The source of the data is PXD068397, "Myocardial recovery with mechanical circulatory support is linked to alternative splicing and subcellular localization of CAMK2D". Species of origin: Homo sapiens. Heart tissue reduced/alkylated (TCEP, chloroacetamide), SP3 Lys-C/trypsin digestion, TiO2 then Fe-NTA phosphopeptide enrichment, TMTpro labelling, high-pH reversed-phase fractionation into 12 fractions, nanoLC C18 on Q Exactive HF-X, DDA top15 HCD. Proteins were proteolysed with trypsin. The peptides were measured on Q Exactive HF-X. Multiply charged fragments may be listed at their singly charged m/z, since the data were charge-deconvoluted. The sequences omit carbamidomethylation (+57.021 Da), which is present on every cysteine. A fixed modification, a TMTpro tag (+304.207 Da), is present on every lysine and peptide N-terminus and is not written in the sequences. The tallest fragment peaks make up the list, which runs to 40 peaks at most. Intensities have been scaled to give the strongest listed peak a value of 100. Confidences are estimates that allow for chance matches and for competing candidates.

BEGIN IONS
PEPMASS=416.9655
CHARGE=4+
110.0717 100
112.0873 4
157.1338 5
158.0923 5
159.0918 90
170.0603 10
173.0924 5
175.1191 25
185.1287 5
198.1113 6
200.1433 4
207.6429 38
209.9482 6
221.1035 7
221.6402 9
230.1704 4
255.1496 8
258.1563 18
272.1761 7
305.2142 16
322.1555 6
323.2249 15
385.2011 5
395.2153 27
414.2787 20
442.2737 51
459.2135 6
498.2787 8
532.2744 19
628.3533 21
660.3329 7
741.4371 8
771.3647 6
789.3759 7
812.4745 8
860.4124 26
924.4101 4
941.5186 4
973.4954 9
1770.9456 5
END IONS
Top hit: HWLAEQHHM[+15.9949]R
Estimated probability: 99%
PTMs: oxidation on M9 | Molecular formula: C67[13C]7H110N22[15N]2O18S | Precursor error: +0.2 ppm | Matched intensity: 79% | Protein match: Deoxynucleotidyltransferase terminal-interacting protein 1 (DNTTIP1, Q9H147) | Protein positions: 250-259 | Protein's organism: Homo sapiens | Precursor neutral mass: 1663.833 Da | Order not shown by the fragments: Q6-H7
Peak annotations:
110.0717  H immonium
159.0918  W immonium
442.2737  b1
395.2153  y3-CH4SO
860.4124  y7-CH4SO
175.1191  y1
628.3533  b2
414.2787  a1
532.2744  y4-CH4SO
258.1563  y2-CH4SO
305.2142  whole tag
973.4954  y8-CH4SO
221.6402  b1++
812.4745  b4
741.4371  b3
660.3329  y5-CH4SO
789.3759  y6-CH4SO
322.1555  y2
459.2135  y3
185.1287  LA internal
157.1338  LA-CO internal
158.0923  y1-NH3
924.4101  y7
112.0873  R-NH3 immonium
941.5186  b5